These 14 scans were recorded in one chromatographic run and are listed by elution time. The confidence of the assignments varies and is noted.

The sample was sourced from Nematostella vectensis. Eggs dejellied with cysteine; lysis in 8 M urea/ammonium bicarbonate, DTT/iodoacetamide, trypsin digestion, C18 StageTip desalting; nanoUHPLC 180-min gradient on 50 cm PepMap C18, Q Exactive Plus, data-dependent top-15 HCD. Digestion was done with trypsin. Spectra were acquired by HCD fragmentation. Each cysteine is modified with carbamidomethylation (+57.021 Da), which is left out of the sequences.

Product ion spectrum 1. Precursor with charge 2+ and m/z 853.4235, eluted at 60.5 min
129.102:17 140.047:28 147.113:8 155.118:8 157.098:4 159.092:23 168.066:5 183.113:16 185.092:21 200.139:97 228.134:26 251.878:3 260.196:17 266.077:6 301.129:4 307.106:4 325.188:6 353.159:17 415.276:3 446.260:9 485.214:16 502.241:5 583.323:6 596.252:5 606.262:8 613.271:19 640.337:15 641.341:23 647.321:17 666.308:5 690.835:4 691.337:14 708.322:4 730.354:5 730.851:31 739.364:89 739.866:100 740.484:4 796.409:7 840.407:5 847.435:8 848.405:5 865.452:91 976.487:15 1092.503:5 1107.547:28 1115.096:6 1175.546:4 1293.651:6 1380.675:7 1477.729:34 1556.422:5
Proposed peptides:
* NLPSWNQPQGHGELK isolated at M+1, very high
Theoretical neutral mass: 1703.8380 Da; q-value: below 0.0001; Protein: Cysteine--tRNA ligase, cytoplasmic (NEMVEDRAFT_v1g159064, A7RID2); Protein's organism: Nematostella vectensis
Fragment annotation: y1-H2O at 129.102, y1 at 147.113, internal PS-CO at 157.098, imm W at 159.092, internal PS at 185.092, a2 at 200.139, b2 at 228.134, y2 at 260.196, internal WN at 301.129, b3 at 325.188, y4 at 446.260, internal PSWN at 485.214, y5 at 583.323, internal PQGHGE at 606.262, internal PSWNQ at 613.271, y6 at 640.337, y6 isotope at 641.341, y11++ at 647.321, y12++ at 690.835, y12++ isotope at 691.337, y13-H2O++ at 730.354, y13-NH3++ at 730.851, y13++ at 739.364, y13++ isotope at 739.866, b7 at 840.407, y8-H2O at 847.435, y8 at 865.452, y9-NH3 at 976.487, y10 at 1107.547, y11 at 1293.651, y12 at 1380.675, y13 at 1477.729

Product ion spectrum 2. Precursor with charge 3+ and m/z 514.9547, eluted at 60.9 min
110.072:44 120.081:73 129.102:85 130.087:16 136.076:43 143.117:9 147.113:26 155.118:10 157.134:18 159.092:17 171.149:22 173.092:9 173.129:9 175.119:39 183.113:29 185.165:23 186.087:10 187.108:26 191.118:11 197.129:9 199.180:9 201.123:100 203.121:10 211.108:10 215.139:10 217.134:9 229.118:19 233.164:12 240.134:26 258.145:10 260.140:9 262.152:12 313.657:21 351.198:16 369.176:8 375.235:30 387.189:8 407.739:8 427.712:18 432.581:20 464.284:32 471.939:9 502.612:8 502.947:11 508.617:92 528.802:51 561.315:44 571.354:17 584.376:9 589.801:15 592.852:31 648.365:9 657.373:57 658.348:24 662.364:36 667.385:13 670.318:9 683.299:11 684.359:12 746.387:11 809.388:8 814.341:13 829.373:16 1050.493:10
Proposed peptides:
* EVEKELLPCLRR isolated at M+1, very high
Theoretical neutral mass: 1540.8395 Da; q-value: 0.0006; Protein: NADP-dependent oxidoreductase domain-containing protein (NEMVEDRAFT_v1g166341, A7S4K0); Protein's organism: Nematostella vectensis
Fragment annotation: y1 at 175.119, a2 at 201.123, b2-H2O at 211.108, b2 at 229.118, y5++ at 351.198, internal EKE-H2O at 369.176, internal EKE at 387.189, y6++ at 407.739, y7++ at 464.284, parent-H2O+++ at 508.617, y8++ at 528.802, y9++ at 592.852, y10-H2O++ at 648.365, y10++ at 657.373

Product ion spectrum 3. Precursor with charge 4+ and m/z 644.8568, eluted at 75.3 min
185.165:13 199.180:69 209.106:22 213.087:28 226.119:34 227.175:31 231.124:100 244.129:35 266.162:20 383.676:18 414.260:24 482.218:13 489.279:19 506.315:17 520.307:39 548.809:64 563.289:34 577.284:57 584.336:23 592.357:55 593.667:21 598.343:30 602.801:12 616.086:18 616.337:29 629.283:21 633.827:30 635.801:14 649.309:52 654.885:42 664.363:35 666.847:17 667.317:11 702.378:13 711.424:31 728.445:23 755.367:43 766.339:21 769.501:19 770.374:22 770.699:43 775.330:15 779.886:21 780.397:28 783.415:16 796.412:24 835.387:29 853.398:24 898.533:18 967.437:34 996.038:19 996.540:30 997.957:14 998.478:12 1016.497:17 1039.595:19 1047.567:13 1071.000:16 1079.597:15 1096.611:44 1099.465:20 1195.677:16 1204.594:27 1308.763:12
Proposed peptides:
* ILDKNPDYGHILVGPDVTRPINK isolated at M+2, very high
Theoretical neutral mass: 2573.3966 Da; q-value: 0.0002; Protein: Heparanase (NEMVEDRAFT_v1g242049, A7S0R9); Protein's organism: Nematostella vectensis
Fragment annotation: a2 at 199.180, internal PD at 213.087, b2 at 227.175, y2-NH3 at 244.129, y7++ at 414.260, y10++ at 548.809, b10++ at 577.284, b5 at 584.336, y16+++ at 593.667, y11++ at 598.343, y22++++ at 616.086, b17+++ at 616.337, b11++ at 633.827, y12++ at 654.885, y18+++ at 664.363, y19+++ at 702.378, y13++ at 711.424, y6 at 728.445, y21+++ at 783.415, b7 at 796.412, y18++ at 996.038, y18++ isotope at 996.540, b9 at 1016.497, y9 at 1039.595, y10-NH3 at 1079.597, y10 at 1096.611, y11 at 1195.677, y12 at 1308.763

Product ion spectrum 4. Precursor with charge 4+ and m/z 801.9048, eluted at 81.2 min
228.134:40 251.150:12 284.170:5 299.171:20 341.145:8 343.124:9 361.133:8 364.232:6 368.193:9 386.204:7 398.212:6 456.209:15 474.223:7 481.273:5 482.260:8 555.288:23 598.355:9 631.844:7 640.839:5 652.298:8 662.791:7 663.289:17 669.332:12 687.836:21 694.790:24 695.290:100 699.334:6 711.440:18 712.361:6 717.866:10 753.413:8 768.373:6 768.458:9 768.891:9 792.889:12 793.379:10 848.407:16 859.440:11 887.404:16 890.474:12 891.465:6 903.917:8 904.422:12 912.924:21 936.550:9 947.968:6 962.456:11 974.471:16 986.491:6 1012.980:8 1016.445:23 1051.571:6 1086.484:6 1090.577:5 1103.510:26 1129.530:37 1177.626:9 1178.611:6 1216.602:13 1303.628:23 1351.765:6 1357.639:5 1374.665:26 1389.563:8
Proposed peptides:
* KVQELLGPADQTVECTGAESSIHTGIYATK isolated at M+1, very high
Theoretical neutral mass: 3202.5816 Da; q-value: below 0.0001; Protein: Sorbitol dehydrogenase (NEMVEDRAFT_v1g193535, A7SU04); Protein's organism: Nematostella vectensis
Fragment annotation: internal GPAD at 341.145, y4 at 482.260, b5 at 598.355, b12-H2O++ at 631.844, b12++ at 640.839, b6 at 711.440, y14++ at 717.866, y7 at 753.413, b7 at 768.458, y16++ at 848.407, y8 at 890.474, y17-H2O++ at 903.917, y17-NH3++ at 904.422, y17++ at 912.924, b9 at 936.550, y18++ at 962.456, y19++ at 1012.980, b10 at 1051.571, y10 at 1090.577, y11 at 1177.626, y25++ at 1303.628

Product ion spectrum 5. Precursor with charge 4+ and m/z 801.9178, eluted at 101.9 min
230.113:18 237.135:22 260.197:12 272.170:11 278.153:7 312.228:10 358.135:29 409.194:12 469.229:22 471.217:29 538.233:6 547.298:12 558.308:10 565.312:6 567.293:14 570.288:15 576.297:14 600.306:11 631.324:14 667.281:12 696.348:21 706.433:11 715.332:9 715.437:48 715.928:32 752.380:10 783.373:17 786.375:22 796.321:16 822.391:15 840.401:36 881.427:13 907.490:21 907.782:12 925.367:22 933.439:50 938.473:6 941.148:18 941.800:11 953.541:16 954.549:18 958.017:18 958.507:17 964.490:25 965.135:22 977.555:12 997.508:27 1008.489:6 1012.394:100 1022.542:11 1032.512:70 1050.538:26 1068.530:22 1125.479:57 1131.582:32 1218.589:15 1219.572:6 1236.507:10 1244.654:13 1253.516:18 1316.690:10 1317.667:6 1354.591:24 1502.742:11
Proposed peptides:
* VLVATGQVGKDPYICVWDSHSTETVSILK isolated at M+2, moderate
Fragment annotation: y2 at 260.197, b3 at 312.228, y15++ at 881.427, y26+++ at 964.490, y9 at 977.555, y27+++ at 997.508, y12 at 1316.690, y13 at 1502.742

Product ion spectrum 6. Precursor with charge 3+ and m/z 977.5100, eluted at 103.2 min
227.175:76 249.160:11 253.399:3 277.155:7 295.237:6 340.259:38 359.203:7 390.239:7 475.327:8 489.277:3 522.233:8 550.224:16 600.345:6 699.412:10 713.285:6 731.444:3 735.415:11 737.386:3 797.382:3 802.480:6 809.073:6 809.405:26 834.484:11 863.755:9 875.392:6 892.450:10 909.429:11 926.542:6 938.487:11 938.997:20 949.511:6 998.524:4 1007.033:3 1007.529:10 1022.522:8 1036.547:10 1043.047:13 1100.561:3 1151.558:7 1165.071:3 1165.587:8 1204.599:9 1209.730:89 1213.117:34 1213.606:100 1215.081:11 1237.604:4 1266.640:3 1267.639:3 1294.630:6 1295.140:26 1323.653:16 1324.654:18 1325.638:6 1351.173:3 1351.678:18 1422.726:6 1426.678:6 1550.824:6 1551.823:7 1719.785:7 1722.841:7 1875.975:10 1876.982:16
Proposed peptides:
* LLLYPEDAHPLDKVGTESDVFVNTVR isolated at M+3, very high
Theoretical neutral mass: 2926.5076 Da; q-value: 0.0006; Protein: acylaminoacyl-peptidase (NEMVEDRAFT_v1g167135, A7S6Q1); Protein's organism: Nematostella vectensis
Fragment annotation: b2 at 227.175, b3 at 340.259, y6-H2O++ at 359.203, internal LLY at 390.239, y4 at 489.277, internal PEDAH at 550.224, y6 at 735.415, y7 at 834.484, y17++ at 938.487, y17++ isotope at 938.997, y8 at 949.511, y18-NH3++ at 998.524, y18++ at 1007.033, y18++ isotope at 1007.529, y9 at 1036.547, y10 at 1165.587, y22-NH3++ at 1204.599, y22++ at 1213.117, y11 at 1266.640, y11 isotope at 1267.639, y23++ at 1294.630, y23++ isotope at 1295.140, y12 at 1323.653, y12 isotope at 1324.654, y24++ at 1351.173, y24++ isotope at 1351.678, y13 at 1422.726, y14 at 1550.824, y14 isotope at 1551.823, y17 at 1875.975, y17 isotope at 1876.982

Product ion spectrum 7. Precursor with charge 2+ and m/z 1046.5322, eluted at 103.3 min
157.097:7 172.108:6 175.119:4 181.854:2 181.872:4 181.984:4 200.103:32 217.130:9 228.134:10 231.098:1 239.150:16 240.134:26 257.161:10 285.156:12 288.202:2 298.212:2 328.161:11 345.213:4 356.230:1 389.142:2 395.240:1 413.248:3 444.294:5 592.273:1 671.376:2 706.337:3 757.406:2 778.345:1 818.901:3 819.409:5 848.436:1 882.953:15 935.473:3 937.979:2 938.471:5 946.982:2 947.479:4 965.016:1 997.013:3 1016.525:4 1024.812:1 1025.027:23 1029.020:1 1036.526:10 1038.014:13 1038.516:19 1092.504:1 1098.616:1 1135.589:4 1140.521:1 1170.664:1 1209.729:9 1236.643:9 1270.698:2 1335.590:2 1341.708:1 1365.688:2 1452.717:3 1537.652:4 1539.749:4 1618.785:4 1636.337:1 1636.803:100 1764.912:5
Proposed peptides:
* [+43.0058]-GVQKPSSETVTSCMLGVLR, high
Theoretical neutral mass: 2091.0453 Da; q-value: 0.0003; Protein: GTP cyclohydrolase 1 (NEMVEDRAFT_v1g199909, A7RNY6); Protein's organism: Nematostella vectensis
Fragment annotation: internal GV at 157.097, a2 at 172.108, y1 at 175.119, b2 at 200.103, internal VQ at 228.134, internal ET at 231.098, internal QK at 257.161, y2 at 288.202, b3 at 328.161, internal VQK at 356.230, y4 at 444.294, y15++ at 818.901, y15++ isotope at 819.409, y16++ at 882.953, y8 at 935.473, y17-H2O++ at 937.979, y17-NH3++ at 938.471, y17++ at 946.982, y9 at 1036.526, parent-NH3++ at 1038.014, b10-H2O at 1038.516, y10 at 1135.589, y11 at 1236.643, y12 at 1365.688, y13 at 1452.717, y14 at 1539.749, y15-H2O at 1618.785, y15 at 1636.803, y16 at 1764.912

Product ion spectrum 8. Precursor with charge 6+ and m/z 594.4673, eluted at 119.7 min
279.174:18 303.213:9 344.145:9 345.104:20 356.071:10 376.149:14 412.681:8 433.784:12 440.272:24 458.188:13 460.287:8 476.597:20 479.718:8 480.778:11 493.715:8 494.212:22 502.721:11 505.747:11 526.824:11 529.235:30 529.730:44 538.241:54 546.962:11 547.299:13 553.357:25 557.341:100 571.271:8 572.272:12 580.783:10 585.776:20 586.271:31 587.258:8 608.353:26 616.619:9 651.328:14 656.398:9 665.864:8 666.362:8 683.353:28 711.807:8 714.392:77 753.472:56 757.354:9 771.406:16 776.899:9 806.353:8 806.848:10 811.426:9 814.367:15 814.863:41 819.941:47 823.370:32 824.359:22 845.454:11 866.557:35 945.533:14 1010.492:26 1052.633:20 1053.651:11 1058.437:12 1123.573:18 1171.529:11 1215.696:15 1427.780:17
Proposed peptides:
* QSFFHGHYALINDDLYPNPDYWLSLLHKR isolated at M+2, very high
Theoretical neutral mass: 3558.7473 Da; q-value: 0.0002; Protein: Heparanase (NEMVEDRAFT_v1g242049, A7S0R9); Protein's organism: Nematostella vectensis
Fragment annotation: y2 at 303.213, b6-NH3++ at 344.145, internal NDD at 345.104, internal PDY at 376.149, b7-NH3++ at 412.681, y7++ at 433.784, y3 at 440.272, internal INDD at 458.188, y11+++ at 476.597, b8-H2O++ at 493.715, b8-NH3++ at 494.212, b8++ at 502.721, y8++ at 526.824, b9-H2O++ at 529.235, b9-NH3++ at 529.730, b9++ at 538.241, y13+++ at 546.962, y13+++ isotope at 547.299, y4 at 553.357, b10-H2O++ at 585.776, b10-NH3++ at 586.271, y9++ at 608.353, b11++ at 651.328, y10++ at 665.864, y10++ isotope at 666.362, y11++ at 714.392, y6 at 753.472, y12++ at 771.406, y13-NH3++ at 811.426, b14-H2O++ at 814.367, b14-NH3++ at 814.863, y13++ at 819.941, b14++ at 823.370, y7 at 866.557, y8 at 1052.633, b9-NH3 at 1058.437, b10-NH3 at 1171.529, y9 at 1215.696, y11 at 1427.780

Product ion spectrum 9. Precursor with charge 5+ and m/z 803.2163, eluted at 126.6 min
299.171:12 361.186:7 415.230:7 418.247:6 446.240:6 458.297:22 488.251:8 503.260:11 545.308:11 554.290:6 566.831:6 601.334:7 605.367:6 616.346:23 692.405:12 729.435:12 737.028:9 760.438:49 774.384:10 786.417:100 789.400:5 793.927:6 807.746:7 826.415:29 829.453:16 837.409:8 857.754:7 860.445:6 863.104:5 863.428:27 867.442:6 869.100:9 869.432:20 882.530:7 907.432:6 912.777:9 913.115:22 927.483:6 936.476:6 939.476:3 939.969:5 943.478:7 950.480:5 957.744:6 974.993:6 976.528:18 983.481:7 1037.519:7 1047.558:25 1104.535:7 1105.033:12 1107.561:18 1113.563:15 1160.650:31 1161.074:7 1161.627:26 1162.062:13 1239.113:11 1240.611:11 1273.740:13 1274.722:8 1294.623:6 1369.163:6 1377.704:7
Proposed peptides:
* LANFVKPGGYLIMQGVLNESHYTVNGVMFHSFPLTK isolated at M+3, moderate
* LANFVKPGGYLIMQ[+0.9840]GVLNESHYTVNGVMFHSFPLTK isolated at M+2, very low
A deamidated peptide is hard to tell from a heavier isotope of the unmodified one.
Protein: Nicotinamide N-methyltransferase-like (NEMVEDRAFT_v1g164399, A7RZ46); Protein's organism: Nematostella vectensis
Fragment annotation (best match): b3 at 299.171, internal NFV at 361.186, y7++ at 415.230, a4 at 418.247, b4 at 446.240, y4 at 458.297, internal PGGYL at 488.251, b5 at 545.308, y9++ at 554.290, internal PGGYLI at 601.334, y5 at 605.367, y6 at 692.405, y20+++ at 774.384, b15-H2O++ at 786.417, y14++ at 789.400, y22+++ at 826.415, y7 at 829.453, y23+++ at 869.100, y23+++ isotope at 869.432, y24+++ at 912.777, y24+++ isotope at 913.115, y16++ at 939.476, y16++ isotope at 939.969, y25+++ at 950.480, y8 at 976.528, b10 at 1047.558, y19++ at 1104.535, y19++ isotope at 1105.033, y9 at 1107.561, b11 at 1160.650, y20++ at 1161.074, y22++ at 1239.113, b12 at 1273.740, y23-NH3++ at 1294.623, y12 at 1377.704

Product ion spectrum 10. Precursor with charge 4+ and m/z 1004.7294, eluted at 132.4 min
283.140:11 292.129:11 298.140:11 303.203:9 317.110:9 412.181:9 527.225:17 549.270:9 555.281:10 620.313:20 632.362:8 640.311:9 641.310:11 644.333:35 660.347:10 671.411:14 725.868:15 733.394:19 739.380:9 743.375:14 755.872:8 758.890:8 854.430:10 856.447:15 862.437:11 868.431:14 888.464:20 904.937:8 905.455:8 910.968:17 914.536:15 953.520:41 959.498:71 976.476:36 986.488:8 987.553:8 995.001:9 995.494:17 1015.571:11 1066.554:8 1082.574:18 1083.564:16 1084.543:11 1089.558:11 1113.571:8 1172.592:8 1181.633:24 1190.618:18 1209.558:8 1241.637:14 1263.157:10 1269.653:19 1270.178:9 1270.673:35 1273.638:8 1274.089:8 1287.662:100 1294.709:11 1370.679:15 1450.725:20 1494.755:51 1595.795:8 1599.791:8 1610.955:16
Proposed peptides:
* FVIYHLDAPGQETGAENLSNDYQYPTINELADMVGK isolated at M+3, moderate
* FVIYHLDAPGQETGAEN[+0.9840]LSNDYQYPTINELADMVGK isolated at M+2, very low
* FVIYHLDAPGQETGAENLSN[+0.9840]DYQYPTINELADMVGK isolated at M+2, very low
A deamidated peptide is hard to tell from a heavier isotope of the unmodified one.
Protein: Protein NDRG3 (NEMVEDRAFT_v1g247562, A7SUY2); Protein's organism: Nematostella vectensis
Fragment annotation (best match): internal PGQ at 283.140, internal YQ at 292.129, y3 at 303.203, internal SND at 317.110, internal PGQE at 412.181, y5 at 549.270, internal PTINE at 555.281, y6 at 620.313, y12++ at 644.333, b5 at 660.347, y13++ at 725.868, y7 at 733.394, b14-H2O++ at 755.872, y8 at 862.437, b7 at 888.464, b8 at 959.498, y9 at 976.476, y10 at 1089.558, b10 at 1113.571, y11-H2O at 1172.592, y11 at 1190.618, b22-NH3++ at 1209.558, b11 at 1241.637, y12-H2O at 1269.653, y12 at 1287.662, b12 at 1370.679, y13 at 1450.725, b15 at 1599.791

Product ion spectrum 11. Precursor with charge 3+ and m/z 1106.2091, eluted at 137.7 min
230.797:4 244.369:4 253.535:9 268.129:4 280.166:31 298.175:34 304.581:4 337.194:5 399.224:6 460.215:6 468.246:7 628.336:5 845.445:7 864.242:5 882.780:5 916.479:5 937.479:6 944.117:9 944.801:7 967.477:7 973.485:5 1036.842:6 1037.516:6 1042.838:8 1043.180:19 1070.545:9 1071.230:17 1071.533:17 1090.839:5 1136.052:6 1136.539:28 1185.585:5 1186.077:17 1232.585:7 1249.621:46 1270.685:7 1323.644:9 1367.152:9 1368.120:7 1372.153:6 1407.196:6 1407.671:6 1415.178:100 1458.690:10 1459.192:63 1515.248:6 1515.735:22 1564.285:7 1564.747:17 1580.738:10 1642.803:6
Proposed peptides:
* TSPLSPSFQVETFFRPEDQPFSIMEIER isolated at M+2, moderate
* TSPLSPSFQ[+0.9840]VETFFRPEDQPFSIMEIER isolated at M+1, very low
A deamidated peptide is hard to tell from a heavier isotope of the unmodified one.
Protein: Uncharacterized protein (NEMVEDRAFT_v1g211304, A7SF37); Protein's organism: Nematostella vectensis
Fragment annotation (best match): b3-H2O at 268.129, internal SPL-H2O at 280.166, internal SPL at 298.175, b4 at 399.224, b5-H2O at 468.246, b17-NH3++ at 967.477, y17++ at 1071.533, y18++ at 1136.052, y19++ at 1185.585, y19++ isotope at 1186.077, y10-NH3 at 1232.585, y10 at 1249.621, y23++ at 1415.178, y24++ at 1458.690, y24++ isotope at 1459.192, y25++ at 1515.248

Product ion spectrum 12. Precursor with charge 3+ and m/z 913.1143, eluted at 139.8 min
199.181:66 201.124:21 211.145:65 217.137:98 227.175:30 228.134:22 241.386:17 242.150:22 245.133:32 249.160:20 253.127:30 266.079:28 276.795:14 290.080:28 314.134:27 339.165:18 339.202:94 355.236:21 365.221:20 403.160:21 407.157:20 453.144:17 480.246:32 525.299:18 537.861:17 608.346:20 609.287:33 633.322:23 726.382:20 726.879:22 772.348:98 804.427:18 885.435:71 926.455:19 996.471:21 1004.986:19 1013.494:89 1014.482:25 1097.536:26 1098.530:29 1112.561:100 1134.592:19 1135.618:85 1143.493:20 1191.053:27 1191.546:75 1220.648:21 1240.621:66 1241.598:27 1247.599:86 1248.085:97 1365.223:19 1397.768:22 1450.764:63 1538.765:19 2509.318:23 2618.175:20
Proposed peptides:
* IIQDYYCELSPLQVQLYEDFAK isolated at M+2, very high
Theoretical neutral mass: 2734.3200 Da; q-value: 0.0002; Protein: TATA-binding protein-associated factor 172 (NEMVEDRAFT_v1g169525, A7SE43); Protein's organism: Nematostella vectensis
Fragment annotation: a2 at 199.181, y2-NH3 at 201.124, b2 at 227.175, internal PLQ at 339.202, b3 at 355.236, y3 at 365.221, internal QDY at 407.157, internal YCE at 453.144, y4 at 480.246, y5 at 609.287, b5 at 633.322, y6 at 772.348, y7 at 885.435, y8-NH3 at 996.471, y8 at 1013.494, y9 at 1112.561, y19++ at 1191.053, y19++ isotope at 1191.546, y10 at 1240.621, y12 at 1450.764

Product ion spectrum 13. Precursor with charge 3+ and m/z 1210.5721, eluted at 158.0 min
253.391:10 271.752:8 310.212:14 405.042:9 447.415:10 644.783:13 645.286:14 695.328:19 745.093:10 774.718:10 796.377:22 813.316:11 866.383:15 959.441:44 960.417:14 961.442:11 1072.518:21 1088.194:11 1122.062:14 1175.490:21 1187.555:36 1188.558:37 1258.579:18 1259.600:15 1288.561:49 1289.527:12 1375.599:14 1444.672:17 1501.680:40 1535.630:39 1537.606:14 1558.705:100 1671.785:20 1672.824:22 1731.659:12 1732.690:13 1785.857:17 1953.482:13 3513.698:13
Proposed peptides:
* HASICEDFSQISCPVLLIGGWADLYTNCVFR isolated at M+1, very high
Theoretical neutral mass: 3627.6949 Da; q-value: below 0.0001; Protein: Xaa-Pro dipeptidyl-peptidase C-terminal domain-containing protein (NEMVEDRAFT_v1g136834, A7SXL0); Protein's organism: Nematostella vectensis
Fragment annotation: internal PVL at 310.212, b11++ at 644.783, b11++ isotope at 645.286, y5 at 695.328, y6 at 796.377, b7 at 813.316, b15++ at 866.383, y7 at 959.441, y8 at 1072.518, b10 at 1175.490, y9 at 1187.555, y9 isotope at 1188.558, y10 at 1258.579, b11 at 1288.561, b12 at 1375.599, y11 at 1444.672, y12 at 1501.680, b13 at 1535.630, y13 at 1558.705, y14 at 1671.785

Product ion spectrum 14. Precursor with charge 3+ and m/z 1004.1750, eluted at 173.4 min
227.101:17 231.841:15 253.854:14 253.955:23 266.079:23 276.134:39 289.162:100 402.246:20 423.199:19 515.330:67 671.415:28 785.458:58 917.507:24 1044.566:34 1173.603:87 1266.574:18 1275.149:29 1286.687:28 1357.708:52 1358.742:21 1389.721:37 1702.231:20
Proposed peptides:
* GFAFVEYDLPEAAQLALEQMNGVLLGGR isolated at M+2, moderate
* GFAFVEYDLPEAAQ[+0.9840]LALEQMNGVLLGGR isolated at M+1, very low
A deamidated peptide is hard to tell from a heavier isotope of the unmodified one.
Protein: RRM domain-containing protein (NEMVEDRAFT_v1g89765, A7RQK4); Protein's organism: Nematostella vectensis
Fragment annotation (best match): internal PE at 227.101, b3 at 276.134, y3 at 289.162, y4 at 402.246, b4 at 423.199, y5 at 515.330, y7 at 671.415, y8 at 785.458, y10 at 1044.566, y11 at 1173.603, y12 at 1286.687, y13 at 1357.708